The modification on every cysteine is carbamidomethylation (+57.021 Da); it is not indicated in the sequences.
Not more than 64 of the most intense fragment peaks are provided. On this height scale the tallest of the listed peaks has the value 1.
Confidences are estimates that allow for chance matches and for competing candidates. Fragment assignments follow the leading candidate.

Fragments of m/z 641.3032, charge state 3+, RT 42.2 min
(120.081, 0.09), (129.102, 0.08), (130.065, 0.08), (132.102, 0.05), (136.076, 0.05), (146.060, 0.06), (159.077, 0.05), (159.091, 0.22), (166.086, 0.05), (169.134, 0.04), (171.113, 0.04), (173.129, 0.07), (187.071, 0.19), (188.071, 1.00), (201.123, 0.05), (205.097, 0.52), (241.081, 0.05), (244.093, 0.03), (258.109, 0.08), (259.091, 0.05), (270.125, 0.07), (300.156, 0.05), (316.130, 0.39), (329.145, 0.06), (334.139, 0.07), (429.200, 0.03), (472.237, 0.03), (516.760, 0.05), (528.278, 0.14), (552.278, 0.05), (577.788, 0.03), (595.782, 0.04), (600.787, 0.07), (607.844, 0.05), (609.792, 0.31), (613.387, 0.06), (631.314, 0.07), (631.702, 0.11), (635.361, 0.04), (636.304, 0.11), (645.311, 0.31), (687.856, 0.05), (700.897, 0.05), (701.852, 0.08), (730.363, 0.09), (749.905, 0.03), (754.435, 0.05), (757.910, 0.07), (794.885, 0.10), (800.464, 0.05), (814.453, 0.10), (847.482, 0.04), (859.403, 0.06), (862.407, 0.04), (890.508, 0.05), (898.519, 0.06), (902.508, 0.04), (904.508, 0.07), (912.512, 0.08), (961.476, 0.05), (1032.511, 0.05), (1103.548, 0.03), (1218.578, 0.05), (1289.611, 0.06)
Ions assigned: 205.097 = y1 | 316.130 = y2-H2O | 609.792 = b11++ | 645.311 = b12++ | 159.091 = immonium W | 187.071 = AD internal | 636.304 = b12-H2O++ | 794.885 = b15++ | 730.363 = b14++ | 701.852 = b13++ | 258.109 = AAD internal | 600.787 = b11-H2O++ | 334.139 = y2 | 859.403 = b16++ | 329.145 = AADA internal | 1289.611 = b12 | 259.091 = EE internal | 300.156 = EVA internal | 516.760 = b9++ | 961.476 = b8 | 1032.511 = b9 | 1218.578 = b11 | 159.077 = AD-CO internal | 552.278 = b10++ | 241.081 = EE-H2O internal | 171.113 = VA internal | 862.407 = b7 | 429.200 = LGEE internal | 472.237 = b8-H2O++ | 1103.548 = b10
Leading candidate: EKRM[Oxidation]ATEVAADALGEEW
Assignment confidence: almost certain
Alternatives: nothing close
Molecular formula: C81H128N22O30S
Monoisotopic mass: 1920.8887 Da
Error: -0.5 ppm
Explained intensity: 53%
Backbone bonds with an ion: 10 of 16
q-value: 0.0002
Source protein: Small ribosomal subunit protein eS6 (RPS6, P62753)
Organism: Homo sapiens
Observed mass: 1920.888 Da

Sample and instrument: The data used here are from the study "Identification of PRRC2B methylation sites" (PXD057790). The sample was obtained from Homo sapiens. The study asks whether arginines in the RG-rich regions of the human RNA-binding protein PRRC2B are methylated. HA-tagged PRRC2B was immunoprecipitated from transfected HEK 293T cells, digested with chymotrypsin and analysed by LC-MS/MS to map methylated arginines. Proteolysis was carried out with chymotrypsin. Instrument = Q Exactive; fragmentation = HCD.